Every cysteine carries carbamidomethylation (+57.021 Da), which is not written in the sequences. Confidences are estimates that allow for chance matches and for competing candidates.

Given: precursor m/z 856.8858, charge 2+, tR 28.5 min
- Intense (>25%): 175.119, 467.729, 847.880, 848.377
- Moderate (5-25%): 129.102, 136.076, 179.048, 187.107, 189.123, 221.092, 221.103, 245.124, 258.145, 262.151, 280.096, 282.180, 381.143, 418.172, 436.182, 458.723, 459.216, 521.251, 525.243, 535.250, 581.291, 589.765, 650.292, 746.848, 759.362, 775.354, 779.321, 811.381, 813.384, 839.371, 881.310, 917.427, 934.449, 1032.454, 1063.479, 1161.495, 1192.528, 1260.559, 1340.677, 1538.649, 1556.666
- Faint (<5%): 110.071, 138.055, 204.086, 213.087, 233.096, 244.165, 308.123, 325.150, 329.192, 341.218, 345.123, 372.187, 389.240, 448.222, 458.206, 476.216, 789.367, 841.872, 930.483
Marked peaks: 175.119: y(1); 262.151: y(2); 521.251: y(4); 650.292: y(5); 934.449: y(7); 467.729: y(7)²⁺; 525.243: y(8)²⁺; 589.765: y(9)²⁺; 746.848: y(12)²⁺; 775.354: y(13)²⁺; 221.092: b(2); 308.123: b(3); 436.182: b(4); 535.250: b(5); 779.321: b(7); 1063.479: b(9); 1192.528: b(10); 1538.649: b(13); 245.124: y(2)-NH3; 789.367: y(6)-NH3; 917.427: y(7)-NH3; 458.723: y(7)-H2O²⁺; 459.216: y(7)-NH3²⁺; 1032.454: y(8)-NH3; 1161.495: y(9)-NH3; 1260.559: y(10)-NH3; 418.172: b(4)-H2O; 847.880: precursor-H2O²⁺; 848.377: precursor-NH3²⁺; 187.107: int. VS; 372.187: int. GSQV; 136.076: imm. Y
Likeliest peptide: YGSQVEDQRECVSR
Confidence: confident
Runners-up: none close
Mods: only the fixed ones
Neutral mass: 1711.757 Da

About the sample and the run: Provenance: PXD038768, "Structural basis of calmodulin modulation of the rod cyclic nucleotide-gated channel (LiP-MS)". Organism of origin: Bos taurus. Sample details: material: rod outer segment membranes. The peptides come from proteins digested with trypsin. Which instrument and fragmentation? Orbitrap Exploris 480 and HCD.